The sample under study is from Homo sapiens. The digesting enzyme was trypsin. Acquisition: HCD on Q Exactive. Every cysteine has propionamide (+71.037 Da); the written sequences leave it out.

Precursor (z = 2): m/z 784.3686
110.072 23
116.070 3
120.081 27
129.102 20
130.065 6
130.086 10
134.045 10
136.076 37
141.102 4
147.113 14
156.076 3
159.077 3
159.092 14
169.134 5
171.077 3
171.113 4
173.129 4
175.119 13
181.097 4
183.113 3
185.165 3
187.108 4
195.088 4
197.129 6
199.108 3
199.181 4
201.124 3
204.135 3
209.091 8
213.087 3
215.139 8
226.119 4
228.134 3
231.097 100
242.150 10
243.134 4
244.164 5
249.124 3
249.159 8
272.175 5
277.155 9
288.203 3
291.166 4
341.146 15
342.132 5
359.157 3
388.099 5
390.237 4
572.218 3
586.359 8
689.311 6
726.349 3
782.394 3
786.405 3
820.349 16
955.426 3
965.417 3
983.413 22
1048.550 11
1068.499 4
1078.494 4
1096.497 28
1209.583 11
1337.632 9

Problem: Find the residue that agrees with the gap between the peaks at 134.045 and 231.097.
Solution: The separation is 97.052, consistent with proline (P) at residue mass 97.053.

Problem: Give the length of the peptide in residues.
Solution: Residue count: 14.

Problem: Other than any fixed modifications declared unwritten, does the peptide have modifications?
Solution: No, there is none to report.

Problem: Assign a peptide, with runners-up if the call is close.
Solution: KGGETSEMYLIQPD
Confidence: very strong
Could also be: none close

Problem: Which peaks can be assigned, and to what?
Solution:
134.045	y1
231.097	y2
359.157	y3
689.311	b7
820.349	b8
983.413	b9
1096.497	b10
1209.583	b11
1337.632	b12
213.087	y2-H2O
341.146	y3-H2O
342.132	y3-NH3
226.119	b3-NH3
1078.494	b10-H2O
1068.499	a10
242.150	internal IQ
249.159	internal YL-CO
277.155	internal YL
390.237	internal YLI
136.076	imm(Y)

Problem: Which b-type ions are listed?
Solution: b7, b8, b9, b10, b11 and b12.

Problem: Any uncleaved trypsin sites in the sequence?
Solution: The sequence shows 1: after K1.

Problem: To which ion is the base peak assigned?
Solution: m/z 231.097 represents y2, namely the last 2 residues (PD), charge 1+.

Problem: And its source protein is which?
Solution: Fibrinogen beta chain (FGB, P02675), residues 247 to 260.